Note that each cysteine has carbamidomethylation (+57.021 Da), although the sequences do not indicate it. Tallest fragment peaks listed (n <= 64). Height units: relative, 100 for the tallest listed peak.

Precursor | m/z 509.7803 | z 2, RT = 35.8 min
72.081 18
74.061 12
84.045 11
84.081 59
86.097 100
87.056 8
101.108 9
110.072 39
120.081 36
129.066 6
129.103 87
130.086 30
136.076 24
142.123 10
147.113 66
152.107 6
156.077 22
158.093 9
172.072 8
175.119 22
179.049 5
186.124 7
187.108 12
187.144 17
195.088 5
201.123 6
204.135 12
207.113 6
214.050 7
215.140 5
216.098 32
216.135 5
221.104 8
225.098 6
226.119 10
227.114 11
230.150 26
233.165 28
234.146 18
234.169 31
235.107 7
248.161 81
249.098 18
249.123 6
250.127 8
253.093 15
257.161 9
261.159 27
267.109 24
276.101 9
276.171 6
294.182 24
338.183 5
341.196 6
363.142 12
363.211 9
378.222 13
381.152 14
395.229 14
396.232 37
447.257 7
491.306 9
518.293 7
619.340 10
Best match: LTNATASVNK 99%
PTMs: none
Molecular formula: C42H75N13O16
Calculated monoisotopic mass: 1017.5455 Da
Precursor mass error: +0.6 ppm
Observed mass: 1017.546 Da
Fragment assignments: 86.097 is L/I immonium, 129.103 is y1-H2O, 147.113 is y1, 84.081 is K-NH3 immonium, 130.086 is y1-NH3, 261.159 is y2, 72.081 is V immonium, 187.144 is a2, 74.061 is T immonium, 619.340 is y6, 101.108 is K immonium, 87.056 is N immonium, 518.293 is y5, 447.257 is y4, 215.140 is b2

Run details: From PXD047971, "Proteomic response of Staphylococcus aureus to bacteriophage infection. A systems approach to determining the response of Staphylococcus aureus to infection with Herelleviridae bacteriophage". The specimen is from Staphylococcus aureus. Sample conditions: strain: SA191REV (sequence type 239); material: cells; medium: LB. Protease for the digest: trypsin. The measurements were made on Q Exactive HF.